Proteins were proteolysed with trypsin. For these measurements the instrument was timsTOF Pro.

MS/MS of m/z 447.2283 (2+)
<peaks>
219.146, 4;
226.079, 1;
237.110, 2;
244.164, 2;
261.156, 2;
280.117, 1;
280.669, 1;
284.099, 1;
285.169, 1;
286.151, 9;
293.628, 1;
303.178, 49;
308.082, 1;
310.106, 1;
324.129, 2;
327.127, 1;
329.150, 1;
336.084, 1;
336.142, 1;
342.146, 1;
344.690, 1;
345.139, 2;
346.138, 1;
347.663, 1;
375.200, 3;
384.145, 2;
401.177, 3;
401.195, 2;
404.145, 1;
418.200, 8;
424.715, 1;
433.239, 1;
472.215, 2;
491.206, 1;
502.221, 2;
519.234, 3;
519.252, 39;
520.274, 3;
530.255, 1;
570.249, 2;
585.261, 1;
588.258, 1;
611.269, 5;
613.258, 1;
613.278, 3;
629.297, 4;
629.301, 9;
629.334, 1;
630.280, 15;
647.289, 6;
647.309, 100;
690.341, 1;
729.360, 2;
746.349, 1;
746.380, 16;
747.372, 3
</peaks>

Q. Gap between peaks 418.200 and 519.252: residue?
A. The gap equals 101.052 and corresponds to threonine (T), which has a residue mass of 101.048.

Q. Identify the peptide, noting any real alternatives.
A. {"FVQTDQR": "confident, 99%"}

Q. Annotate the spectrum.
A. 647.309 -> y5 | 303.178 -> y2 | 519.252 -> y4 | 746.380 -> y6 | 630.280 -> y5-NH3 | 629.301 -> y5-H2O | 286.151 -> y2-NH3 | 418.200 -> y3 | 219.146 -> a2 | 401.177 -> y3-NH3 | 375.200 -> b3 | 502.221 -> y4-NH3 | 345.139 -> QTD internal | 729.360 -> y6-NH3 | 327.127 -> QTD-H2O internal